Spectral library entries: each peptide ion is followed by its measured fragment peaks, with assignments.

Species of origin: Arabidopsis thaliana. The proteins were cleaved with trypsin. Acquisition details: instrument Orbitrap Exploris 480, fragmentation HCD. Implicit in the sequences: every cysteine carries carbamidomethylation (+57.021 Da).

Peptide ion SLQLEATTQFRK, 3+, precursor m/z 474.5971
173.126		1000 = a_2
120.079		523 = imm(F)
129.100		342 = y_1-H2O
679.382		216 = y_5
355.127		194
602.814		187 = y_10-NH3²⁺
136.074		180
851.452		175 = y_7
980.512		173 = y_8
780.425		157 = y_6
197.126		140
143.116		138
327.130		133
215.136		122 = internal LE-CO
147.111		110 = y_1
456.871		108
243.130		105 = internal LE
214.153		102
481.749		102 = y_8-H2O²⁺
680.377		94
225.120		91 = internal LE-H2O
130.084		89 = y_1-NH3
492.836		89
578.330		87 = y_4
158.090		84
201.119		83 = b_2
223.060		79
456.159		78
723.391		78
853.454		70
229.152		69
538.276		68
547.297		68 = y_9²⁺
175.115		67
602.313		62 = y_10-H2O²⁺
265.715		62
618.370		62
478.875		60
426.235		59 = y_7²⁺
354.162		57
126.860		56
Reliability: very strong, 99%